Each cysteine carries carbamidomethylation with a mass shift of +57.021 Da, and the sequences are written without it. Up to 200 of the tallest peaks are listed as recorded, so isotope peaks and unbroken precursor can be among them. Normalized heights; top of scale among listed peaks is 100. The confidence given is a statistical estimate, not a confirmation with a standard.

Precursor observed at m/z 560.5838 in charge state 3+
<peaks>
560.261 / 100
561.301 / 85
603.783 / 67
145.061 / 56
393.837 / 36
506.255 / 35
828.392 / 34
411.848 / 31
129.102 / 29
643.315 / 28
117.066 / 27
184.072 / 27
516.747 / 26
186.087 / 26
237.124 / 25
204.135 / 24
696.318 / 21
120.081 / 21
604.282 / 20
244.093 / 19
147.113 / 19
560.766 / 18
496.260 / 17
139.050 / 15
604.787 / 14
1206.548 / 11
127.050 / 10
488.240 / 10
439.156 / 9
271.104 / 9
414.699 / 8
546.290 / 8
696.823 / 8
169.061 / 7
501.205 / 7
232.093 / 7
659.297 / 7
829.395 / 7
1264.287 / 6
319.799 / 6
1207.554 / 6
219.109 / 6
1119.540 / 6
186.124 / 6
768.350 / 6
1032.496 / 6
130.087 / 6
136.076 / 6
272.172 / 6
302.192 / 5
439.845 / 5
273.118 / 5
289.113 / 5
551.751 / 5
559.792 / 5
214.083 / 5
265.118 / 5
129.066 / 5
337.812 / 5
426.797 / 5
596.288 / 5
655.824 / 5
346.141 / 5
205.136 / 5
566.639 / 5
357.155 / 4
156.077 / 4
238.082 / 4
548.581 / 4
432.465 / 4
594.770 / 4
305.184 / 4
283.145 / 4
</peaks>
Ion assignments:
m/z 117.066: a2
m/z 120.081: immonium F
m/z 127.050: b2-H2O
m/z 129.102: y1-H2O
m/z 130.087: y1-NH3
m/z 145.061: b2
m/z 147.113: y1
m/z 184.072: b3-H2O
m/z 186.087: GQ internal
m/z 186.124: y2-H2O
m/z 204.135: y2
m/z 205.136: y2 isotope
m/z 214.083: SGS-H2O internal
m/z 232.093: SGS internal
m/z 271.104: b4-H2O
m/z 273.118: SGQ internal
m/z 289.113: b4
m/z 305.184: y3
m/z 346.141: b5
m/z 414.699: y9^2
m/z 488.240: y10^2
m/z 506.255: y6
m/z 516.747: y11^2
m/z 551.751: y12-NH3^2
m/z 594.770: y13-H2O^2
m/z 603.783: y13^2
m/z 604.282: y13^2 isotope
m/z 604.787: y13^2 2nd isotope
m/z 643.315: y7
m/z 659.297: y14-NH3^2
m/z 696.318: y15^2
m/z 696.823: y15^2 isotope
m/z 768.350: y17^2
m/z 828.392: y9
m/z 829.395: y9 isotope
m/z 1032.496: y11
m/z 1119.540: y12
m/z 1206.548: y13
m/z 1207.554: y13 isotope
ID: GSGSGQSSGFGQHGSGTGK (99%)
Elemental formula: C66H102N24O28; Theoretical neutral mass: 1678.7295 Da; Mass error: +0.0 ppm; Matched intensity: 56%; Bond coverage: 13 of 18; Taxon: Homo sapiens; Order taken from the database: G1-S2, G3-S4, G11-Q12, G14-G16

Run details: Sample source (organism): Homo sapiens. Recorded for this sample: material: serum antibodies; extract: desmoglein affinity column unbound fraction; method: LC-MS/MS, Q Exactive Plus. Precursor fragmentation: HCD.